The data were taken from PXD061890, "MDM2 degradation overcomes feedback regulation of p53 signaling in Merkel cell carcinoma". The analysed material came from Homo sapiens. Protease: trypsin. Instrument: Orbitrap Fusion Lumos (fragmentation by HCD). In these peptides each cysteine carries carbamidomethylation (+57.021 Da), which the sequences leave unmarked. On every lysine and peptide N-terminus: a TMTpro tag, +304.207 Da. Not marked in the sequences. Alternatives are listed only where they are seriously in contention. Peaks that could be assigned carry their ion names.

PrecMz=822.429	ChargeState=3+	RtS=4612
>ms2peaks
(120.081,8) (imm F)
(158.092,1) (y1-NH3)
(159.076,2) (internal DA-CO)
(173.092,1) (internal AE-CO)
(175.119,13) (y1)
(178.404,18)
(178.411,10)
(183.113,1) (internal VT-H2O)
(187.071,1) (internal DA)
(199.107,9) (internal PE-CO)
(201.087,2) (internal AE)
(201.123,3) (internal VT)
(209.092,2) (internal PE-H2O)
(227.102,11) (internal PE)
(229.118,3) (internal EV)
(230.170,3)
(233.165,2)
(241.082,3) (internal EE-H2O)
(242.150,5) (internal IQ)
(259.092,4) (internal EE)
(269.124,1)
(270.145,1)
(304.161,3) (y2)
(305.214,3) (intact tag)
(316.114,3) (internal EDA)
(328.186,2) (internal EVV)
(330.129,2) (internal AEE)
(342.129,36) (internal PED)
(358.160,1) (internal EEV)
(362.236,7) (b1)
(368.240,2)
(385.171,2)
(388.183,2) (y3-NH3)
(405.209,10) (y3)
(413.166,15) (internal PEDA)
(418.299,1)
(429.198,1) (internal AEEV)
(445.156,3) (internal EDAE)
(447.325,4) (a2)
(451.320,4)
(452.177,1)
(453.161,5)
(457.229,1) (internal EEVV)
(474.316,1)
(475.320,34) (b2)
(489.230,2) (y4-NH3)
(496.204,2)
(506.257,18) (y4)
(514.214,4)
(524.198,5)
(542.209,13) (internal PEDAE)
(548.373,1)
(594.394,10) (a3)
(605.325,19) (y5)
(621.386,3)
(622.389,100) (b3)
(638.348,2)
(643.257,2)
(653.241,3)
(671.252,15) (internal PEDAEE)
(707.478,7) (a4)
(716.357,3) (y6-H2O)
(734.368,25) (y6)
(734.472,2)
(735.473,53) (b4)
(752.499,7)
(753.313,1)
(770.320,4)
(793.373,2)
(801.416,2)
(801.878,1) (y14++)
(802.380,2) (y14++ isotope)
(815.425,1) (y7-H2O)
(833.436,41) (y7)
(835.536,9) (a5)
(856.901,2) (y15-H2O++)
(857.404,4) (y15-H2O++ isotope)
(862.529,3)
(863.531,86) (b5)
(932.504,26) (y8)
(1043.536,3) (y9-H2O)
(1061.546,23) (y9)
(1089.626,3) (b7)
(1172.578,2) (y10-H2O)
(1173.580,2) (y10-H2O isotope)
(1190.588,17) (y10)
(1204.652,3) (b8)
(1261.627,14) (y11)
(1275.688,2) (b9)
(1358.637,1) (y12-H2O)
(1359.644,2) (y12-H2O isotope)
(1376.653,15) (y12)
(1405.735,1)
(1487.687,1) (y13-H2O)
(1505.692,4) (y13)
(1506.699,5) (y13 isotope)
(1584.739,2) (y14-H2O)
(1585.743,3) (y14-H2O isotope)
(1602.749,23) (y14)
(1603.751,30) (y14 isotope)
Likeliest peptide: GLFIQPEDAEEVVEVTTER (prob. 99%)
Modifications: only the fixed ones | From protein: Myelin transcription factor 1 (MYT1, Q01538) | Position in protein: 213-231 | Protein's organism: Homo sapiens | Precursor neutral mass: 2464.265 Da | Order not shown by the fragments: none